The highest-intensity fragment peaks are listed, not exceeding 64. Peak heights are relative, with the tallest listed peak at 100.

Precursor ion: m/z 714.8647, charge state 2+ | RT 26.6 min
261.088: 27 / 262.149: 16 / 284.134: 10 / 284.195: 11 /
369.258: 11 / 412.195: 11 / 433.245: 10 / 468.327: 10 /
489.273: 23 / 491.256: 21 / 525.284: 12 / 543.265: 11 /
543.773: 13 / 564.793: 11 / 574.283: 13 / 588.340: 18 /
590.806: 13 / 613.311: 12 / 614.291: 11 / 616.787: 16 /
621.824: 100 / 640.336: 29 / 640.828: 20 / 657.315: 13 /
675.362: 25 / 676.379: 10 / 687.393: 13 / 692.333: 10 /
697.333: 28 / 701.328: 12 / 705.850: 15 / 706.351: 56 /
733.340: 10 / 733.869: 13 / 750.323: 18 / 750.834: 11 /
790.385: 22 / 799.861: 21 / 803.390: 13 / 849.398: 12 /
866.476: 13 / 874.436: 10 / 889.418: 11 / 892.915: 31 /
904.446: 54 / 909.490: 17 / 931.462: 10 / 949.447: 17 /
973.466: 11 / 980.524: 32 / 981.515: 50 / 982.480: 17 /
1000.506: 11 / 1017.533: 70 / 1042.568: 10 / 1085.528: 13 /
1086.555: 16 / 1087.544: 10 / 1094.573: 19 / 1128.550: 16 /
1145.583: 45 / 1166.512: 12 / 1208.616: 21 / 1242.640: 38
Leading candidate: WPQLNDSVNLSR
ID confidence: very strong
Intensity explained: 44%
Backbone bonds with an ion: 9 of 11
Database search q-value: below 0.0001
Protein: Uncharacterized protein (MXAN_4602, Q1D3K3)
Residues: 197-208
Protein's organism: Myxococcus xanthus
Precursor neutral mass: 1427.715 Da
Order taken from the database: N9-L10, S11-R12
Assigned peaks: y(2) = 262.15; b(2) = 284.13; b(3) = 412.20; y(4) = 489.27; b(4) = 525.28; y(10)-NH3++ = 564.79; y(5) = 588.34; y(11)-NH3++ = 613.31; y(11)++ = 621.82; y(6) = 675.36; p-H2O++ = 705.85; p-NH3++ = 706.35; y(7) = 790.39; y(8) = 904.45; y(9)-NH3 = 1000.51; y(9) = 1017.53; y(10)-NH3 = 1128.55; y(10) = 1145.58; y(11) = 1242.64

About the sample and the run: Organism(s): Myxococcus xanthus DK 1622. Experimental condition: strain: DK1622 background; material: cells. The peptides come from proteins digested with trypsin. MS instrument: Orbitrap Exploris 480 | fragmentation: HCD.